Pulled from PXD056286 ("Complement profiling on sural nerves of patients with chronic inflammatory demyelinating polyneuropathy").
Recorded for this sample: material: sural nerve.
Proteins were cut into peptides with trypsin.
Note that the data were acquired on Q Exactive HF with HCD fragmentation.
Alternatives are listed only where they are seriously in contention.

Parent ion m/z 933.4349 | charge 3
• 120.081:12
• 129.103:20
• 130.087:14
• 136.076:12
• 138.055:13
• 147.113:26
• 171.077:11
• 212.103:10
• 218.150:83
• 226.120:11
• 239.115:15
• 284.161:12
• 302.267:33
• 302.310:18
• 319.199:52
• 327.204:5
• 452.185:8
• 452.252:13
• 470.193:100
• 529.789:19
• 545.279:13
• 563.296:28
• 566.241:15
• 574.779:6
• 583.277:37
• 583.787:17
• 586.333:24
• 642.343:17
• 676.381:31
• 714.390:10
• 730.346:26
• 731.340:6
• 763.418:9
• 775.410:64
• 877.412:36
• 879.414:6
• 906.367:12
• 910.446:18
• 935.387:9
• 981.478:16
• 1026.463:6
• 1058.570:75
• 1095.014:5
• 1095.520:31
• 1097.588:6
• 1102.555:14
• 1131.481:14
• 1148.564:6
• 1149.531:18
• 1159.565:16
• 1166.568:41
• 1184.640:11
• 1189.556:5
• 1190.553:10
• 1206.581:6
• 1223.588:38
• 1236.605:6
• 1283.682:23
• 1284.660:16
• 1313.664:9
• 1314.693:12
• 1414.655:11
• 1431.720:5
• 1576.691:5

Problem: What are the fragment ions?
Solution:
147.113 → y1 +K
218.150 → y2 +A
319.199 → y3 +T
470.193 → y4 +C(triox)
583.277 → y5 +I
730.346 → y6 +F
877.412 → y7 +F
1149.531 → y10 +GSQ
239.115 → b2 +HT
563.296 → b6
676.381 → b7 +L
763.418 → b8 +S
910.446 → b9 +M(ox)
981.478 → b10 +A
1095.520 → b11 +N
1166.568 → b12 +A
583.787 → b12++
1223.588 → b13 +G
129.103 → y1-H2O
130.087 → y1-NH3
452.185 → y4-H2O
1148.564 → b12-H2O
574.779 → b12-H2O++
1026.463 → b21-NH3++
212.103 → internal PN
226.120 → internal AGP
120.081 → F immonium

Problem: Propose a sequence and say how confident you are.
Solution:
1. HTGPGILSM(ox)ANAGPNTNGSQFFIC(triox)TAK | strong

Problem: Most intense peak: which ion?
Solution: At m/z 470.193: y4, corresponding to the last 4 residues (CTAK), charge 1+.